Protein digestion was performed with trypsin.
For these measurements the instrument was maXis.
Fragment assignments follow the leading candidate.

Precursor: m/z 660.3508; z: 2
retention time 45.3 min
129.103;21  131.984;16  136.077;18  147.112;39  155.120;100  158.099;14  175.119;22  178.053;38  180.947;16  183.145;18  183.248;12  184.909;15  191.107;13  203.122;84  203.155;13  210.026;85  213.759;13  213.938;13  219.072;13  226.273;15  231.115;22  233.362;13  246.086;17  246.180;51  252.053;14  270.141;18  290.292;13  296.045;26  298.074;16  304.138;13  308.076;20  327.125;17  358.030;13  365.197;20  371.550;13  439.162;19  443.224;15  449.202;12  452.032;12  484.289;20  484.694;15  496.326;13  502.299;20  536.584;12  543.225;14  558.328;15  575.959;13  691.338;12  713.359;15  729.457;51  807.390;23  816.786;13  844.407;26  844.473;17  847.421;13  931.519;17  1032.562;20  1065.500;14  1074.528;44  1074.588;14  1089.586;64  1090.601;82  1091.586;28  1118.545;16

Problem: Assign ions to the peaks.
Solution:
129.103,y1-H2O+
147.112,y1+
203.122,a2+
231.115,b2+
246.180,y2+
484.289,internal-DVRL
729.457,y6+
931.519,y8+
1032.562,y9+
1074.528,b10+
1089.586,y10+

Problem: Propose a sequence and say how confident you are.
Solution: VMGTSDVRLDVK, very high, 99%

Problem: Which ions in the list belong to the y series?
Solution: y1, y2, y6, y8, y9 and y10.

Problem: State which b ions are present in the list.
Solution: b2 and b10.

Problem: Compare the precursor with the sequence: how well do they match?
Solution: Using the theoretical m/z of 660.3530, one obtains an error of -3.4 ppm.

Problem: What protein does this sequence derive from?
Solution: Large ribosomal subunit protein eL31 (RPL31, P45841), residues 47 to 58; number of other genes with the same peptide: 1.